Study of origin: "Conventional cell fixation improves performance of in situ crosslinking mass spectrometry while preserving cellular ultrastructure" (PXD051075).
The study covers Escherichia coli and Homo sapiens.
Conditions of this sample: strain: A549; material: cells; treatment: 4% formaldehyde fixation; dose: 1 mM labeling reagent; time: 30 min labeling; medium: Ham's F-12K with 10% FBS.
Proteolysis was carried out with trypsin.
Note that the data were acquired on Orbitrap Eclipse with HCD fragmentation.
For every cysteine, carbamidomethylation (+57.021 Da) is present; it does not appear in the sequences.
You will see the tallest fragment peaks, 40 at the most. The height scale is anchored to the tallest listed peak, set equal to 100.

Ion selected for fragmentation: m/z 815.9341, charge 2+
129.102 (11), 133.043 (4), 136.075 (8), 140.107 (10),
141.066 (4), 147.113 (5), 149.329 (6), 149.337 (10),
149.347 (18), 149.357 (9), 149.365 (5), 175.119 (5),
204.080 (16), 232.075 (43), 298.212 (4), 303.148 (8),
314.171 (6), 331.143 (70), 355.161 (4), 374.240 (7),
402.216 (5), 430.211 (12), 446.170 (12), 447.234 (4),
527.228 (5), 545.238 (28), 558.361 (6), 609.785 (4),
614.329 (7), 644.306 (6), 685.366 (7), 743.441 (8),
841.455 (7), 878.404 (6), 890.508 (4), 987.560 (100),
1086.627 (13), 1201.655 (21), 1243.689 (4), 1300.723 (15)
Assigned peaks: 129.102 y1-H2O, 133.043 a1, 147.113 y1, 204.080 a2, 232.075 b2, 303.148 a3, 314.171 internal VVD, 331.143 b3, 374.240 y4, 402.216 a4, 430.211 b4, 527.228 b5-H2O, 545.238 b5, 558.361 y5, 614.329 internal PFGGAK[+56.0262], 644.306 b6, 743.441 y8, 890.508 y9, 987.560 y10, 1086.627 y11, 1201.655 y12, 1300.723 y13
Peptide: CAVVDVPFGGAK[+56.0262]AGVK - strong
PTMs: propionylation on K12
Error: -0.7 ppm
Cleavages seen: 10 of 15
Residues whose order the peaks leave open: C1-A2, G9-A11, A13-V15